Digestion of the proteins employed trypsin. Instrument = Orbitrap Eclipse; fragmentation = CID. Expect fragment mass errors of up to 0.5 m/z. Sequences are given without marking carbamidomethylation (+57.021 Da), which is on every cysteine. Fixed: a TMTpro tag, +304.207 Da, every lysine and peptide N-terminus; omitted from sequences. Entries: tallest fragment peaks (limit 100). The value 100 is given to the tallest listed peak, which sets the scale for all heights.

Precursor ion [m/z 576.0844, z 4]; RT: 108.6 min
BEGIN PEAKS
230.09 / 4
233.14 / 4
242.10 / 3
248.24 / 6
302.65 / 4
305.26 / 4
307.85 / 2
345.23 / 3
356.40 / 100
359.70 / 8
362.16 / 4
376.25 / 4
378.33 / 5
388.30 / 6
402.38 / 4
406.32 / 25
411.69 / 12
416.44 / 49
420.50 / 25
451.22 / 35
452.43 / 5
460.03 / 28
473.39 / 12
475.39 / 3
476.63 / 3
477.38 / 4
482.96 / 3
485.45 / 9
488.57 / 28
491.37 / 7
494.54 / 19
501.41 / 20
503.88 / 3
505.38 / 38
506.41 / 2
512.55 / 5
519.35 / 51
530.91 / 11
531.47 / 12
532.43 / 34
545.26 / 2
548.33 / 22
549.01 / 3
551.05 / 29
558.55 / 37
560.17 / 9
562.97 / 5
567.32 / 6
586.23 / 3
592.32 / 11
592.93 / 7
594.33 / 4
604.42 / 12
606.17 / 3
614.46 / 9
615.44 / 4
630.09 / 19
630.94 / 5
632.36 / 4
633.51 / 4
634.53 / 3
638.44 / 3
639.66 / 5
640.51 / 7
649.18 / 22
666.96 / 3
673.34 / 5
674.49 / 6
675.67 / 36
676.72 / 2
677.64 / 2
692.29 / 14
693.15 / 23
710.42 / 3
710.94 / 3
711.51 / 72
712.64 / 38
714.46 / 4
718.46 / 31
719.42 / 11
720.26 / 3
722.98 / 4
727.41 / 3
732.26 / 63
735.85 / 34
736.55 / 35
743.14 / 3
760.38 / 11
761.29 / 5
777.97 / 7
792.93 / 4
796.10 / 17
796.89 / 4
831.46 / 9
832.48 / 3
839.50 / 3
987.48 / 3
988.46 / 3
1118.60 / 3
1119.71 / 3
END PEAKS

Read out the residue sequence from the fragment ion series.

Converting the precursor at m/z 576.0844 (4+) to neutral mass gives 2300.308 Da.

Take water plus a proton (19.018) as the start and read the y series from the C-terminus:
y1 451.22: +432.20 = K(+304.21)
y2 614.46: +163.24 = Y
y3 711.51: +97.05 = P
y4 839.50: +127.99 = Q
The last y ion falls 1461.82 short of MH+, which corresponds to a gap of unknown composition

b fragments, read from the N-terminus, starting with one proton (1.007):
b1 406.32: +405.31 = T with the terminal +304.21
b2 505.38: +99.06 = V
b3 604.42: +99.04 = V
b4 718.46: +114.04 = N
b5 831.46: +113.00 = L/I

Joining the ladders at b 831.46 and y 839.50: 631.36 = a gap of unknown composition

Result: TVVNL(631.36 Da)QPYK, incomplete where a mass is shown. Read L as L or I.

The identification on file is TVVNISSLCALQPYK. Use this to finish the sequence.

Gap 631.36 -> SSLC(cam)AL (631.300)
Calculated mass 2300.306 Da; observed 2300.308 Da.

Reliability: 99%
Labelled peaks: 356.40 = y3^2 | 378.33 = a1 | 406.32 = b1 | 416.44 = b5^2 | 420.50 = y4^2 | 451.22 = y1 | 460.03 = b6^2 | 494.54 = b7-H2O^2 | 505.38 = b2 | 506.41 = b2+i | 551.05 = b8-H2O^2 | 560.17 = b8^2 | 592.32 = y7^2 | 604.42 = b3 | 614.46 = y2 | 615.44 = y2+i | 649.18 = y8^2 | 675.67 = b10^2 | 692.29 = y9^2 | 711.51 = y3 | 712.64 = y3+i | 718.46 = b4 | 719.42 = b4+i | 732.26 = b11^2 | 735.85 = y10^2 | 796.10 = b12^2 | 831.46 = b5 | 832.48 = b5+i | 839.50 = y4